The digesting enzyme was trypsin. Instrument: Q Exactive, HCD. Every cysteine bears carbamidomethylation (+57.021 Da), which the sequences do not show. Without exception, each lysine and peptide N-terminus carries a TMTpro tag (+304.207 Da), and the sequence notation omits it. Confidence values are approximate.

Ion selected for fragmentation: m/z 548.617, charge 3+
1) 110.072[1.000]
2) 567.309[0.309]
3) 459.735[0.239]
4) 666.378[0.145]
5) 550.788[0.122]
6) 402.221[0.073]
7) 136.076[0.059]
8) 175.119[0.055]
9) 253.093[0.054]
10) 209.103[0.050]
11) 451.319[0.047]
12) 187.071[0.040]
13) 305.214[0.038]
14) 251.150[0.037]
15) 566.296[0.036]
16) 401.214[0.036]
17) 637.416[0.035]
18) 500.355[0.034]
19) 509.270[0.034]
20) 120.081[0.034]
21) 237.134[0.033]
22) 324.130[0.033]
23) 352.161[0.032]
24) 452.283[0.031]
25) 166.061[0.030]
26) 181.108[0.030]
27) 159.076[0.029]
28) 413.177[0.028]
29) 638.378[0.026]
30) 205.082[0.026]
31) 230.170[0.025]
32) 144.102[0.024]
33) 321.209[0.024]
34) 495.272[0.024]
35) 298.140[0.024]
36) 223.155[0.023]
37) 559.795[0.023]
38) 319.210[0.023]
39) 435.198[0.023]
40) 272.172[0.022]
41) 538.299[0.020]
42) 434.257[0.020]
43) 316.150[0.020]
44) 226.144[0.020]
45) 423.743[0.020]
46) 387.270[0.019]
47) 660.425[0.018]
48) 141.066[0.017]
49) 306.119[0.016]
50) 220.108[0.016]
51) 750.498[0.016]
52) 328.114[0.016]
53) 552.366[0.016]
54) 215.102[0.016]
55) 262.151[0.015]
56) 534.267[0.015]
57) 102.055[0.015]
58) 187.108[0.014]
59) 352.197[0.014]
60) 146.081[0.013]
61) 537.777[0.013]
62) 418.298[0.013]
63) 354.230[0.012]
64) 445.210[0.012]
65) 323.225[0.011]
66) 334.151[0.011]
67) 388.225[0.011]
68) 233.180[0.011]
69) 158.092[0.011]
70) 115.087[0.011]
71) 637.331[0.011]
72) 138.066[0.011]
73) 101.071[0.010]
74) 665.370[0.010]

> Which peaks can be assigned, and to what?
205.082 is y2 +DA; 413.177 is y4 +HA; 452.283 is b1 +F; 567.309 is b2 +D; 666.378 is b3 +V; 402.221 is b4++ +H; 459.735 is b5++ +D; 509.270 is b6++ +V; 559.795 is b7++ +T; 187.071 is y2-H2O; 550.788 is b7-H2O++; 638.378 is a3; 181.108 is int(HA-CO); 187.108 is int(DV-CO); 209.103 is int(HA); 215.102 is int(DV); 223.155 is int(LH-CO); 237.134 is int(VH); 251.150 is int(LH); 253.093 is int(HD); 298.140 is int(DVT-H2O); 316.150 is int(DVT); 324.130 is int(HAD); 352.161 is int(DVH); 352.197 is int(TLH); 110.072 is H immonium; 120.081 is F immonium; 305.214 is intact tag

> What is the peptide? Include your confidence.
FDVHDVTLHADA (prob. 99%)